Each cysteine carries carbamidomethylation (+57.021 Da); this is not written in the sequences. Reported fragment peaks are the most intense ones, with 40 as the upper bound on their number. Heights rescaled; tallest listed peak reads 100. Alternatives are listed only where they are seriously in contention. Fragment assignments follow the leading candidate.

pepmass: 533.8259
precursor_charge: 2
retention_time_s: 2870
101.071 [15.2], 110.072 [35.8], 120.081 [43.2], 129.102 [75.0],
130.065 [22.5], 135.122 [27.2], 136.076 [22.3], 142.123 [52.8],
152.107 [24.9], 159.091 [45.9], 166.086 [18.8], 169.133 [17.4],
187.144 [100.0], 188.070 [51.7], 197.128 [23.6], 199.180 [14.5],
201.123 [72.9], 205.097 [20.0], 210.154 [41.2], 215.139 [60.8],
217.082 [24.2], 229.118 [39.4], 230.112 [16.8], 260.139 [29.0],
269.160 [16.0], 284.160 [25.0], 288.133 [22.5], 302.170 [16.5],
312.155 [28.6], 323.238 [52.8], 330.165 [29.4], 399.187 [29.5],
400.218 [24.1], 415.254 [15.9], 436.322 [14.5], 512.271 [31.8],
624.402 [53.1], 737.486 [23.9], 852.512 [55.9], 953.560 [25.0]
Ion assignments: 210.154 y_2 +GK(+6), 323.238 y_3 +I, 436.322 y_4 +I, 624.402 y_6 +ST, 737.486 y_7 +I, 852.512 y_8 +D, 953.560 y_9 +T, 215.139 b_2 +LT, 330.165 b_3 +D, 135.122 y_1-H2O, 197.128 b_2-H2O, 312.155 b_3-H2O, 512.271 b_5-H2O, 187.144 a_2, 302.170 a_3, 201.123 int(IS), 217.082 int(TD), 229.118 int(DI), 415.254 int(ISTI)
Possible identities:
* LTDISTIIGK(+6) (almost certain)
Matched intensity: 54%; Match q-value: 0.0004; Protein: Titin (Ttn, A2ASS6); Species: Mus musculus; Stretches of unproven order: S5-T6, G9-K10

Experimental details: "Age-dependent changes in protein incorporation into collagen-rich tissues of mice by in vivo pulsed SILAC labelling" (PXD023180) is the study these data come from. The sample comes from Mus musculus. The sample: treatment: pulsed SILAC heavy lysine diet. Protein digestion was performed with trypsin. Frag. method: HCD.